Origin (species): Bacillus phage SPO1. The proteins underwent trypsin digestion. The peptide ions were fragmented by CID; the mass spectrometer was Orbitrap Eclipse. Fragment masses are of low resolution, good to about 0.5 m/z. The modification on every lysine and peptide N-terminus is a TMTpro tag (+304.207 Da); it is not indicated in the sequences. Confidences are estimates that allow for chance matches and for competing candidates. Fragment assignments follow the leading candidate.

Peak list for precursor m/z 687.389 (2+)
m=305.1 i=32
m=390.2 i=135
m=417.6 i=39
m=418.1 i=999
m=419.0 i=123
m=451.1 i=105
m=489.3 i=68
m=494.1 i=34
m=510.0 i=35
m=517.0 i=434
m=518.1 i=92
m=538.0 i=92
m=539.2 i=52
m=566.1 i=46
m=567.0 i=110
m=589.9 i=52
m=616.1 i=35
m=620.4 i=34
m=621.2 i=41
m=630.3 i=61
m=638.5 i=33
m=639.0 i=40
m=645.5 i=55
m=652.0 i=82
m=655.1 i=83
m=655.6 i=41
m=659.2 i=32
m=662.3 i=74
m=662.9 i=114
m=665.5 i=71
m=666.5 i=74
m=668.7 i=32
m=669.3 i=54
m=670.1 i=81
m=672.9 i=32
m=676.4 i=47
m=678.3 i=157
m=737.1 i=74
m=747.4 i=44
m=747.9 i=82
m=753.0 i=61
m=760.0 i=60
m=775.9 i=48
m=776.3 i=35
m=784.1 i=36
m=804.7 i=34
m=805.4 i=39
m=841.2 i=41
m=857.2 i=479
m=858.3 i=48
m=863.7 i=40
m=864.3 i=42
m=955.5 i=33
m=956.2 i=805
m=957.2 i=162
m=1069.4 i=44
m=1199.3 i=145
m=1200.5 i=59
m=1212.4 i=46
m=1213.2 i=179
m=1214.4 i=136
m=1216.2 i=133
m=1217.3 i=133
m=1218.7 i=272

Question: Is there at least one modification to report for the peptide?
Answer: No modification to report.

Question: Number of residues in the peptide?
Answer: 11 residues.

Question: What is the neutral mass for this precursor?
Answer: Mass (neutral) 1372.763 Da, computed as (m/z − 1.00728) × 2.

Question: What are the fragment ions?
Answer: y(6) at 589.9, y(9) at 857.2, y(10) at 956.2, b(2) at 517.0, b(6) at 841.2, b(10) at 1199.3, a(1) at 390.2, a(2) at 489.3, b(1) or y(4) at 418.1, parent-H2O²⁺ at 678.3, b(2)+i at 518.1, y(9)+i at 858.3, y(10)+i at 957.2

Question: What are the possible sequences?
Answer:
1. IVPGLGDAGDR, probability 95%

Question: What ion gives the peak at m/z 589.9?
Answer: You are looking at y(6) at m/z 589.9, which corresponds to the last 6 residues (GDAGDR), charge 1+.

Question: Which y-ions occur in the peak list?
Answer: y6, y9 and y10.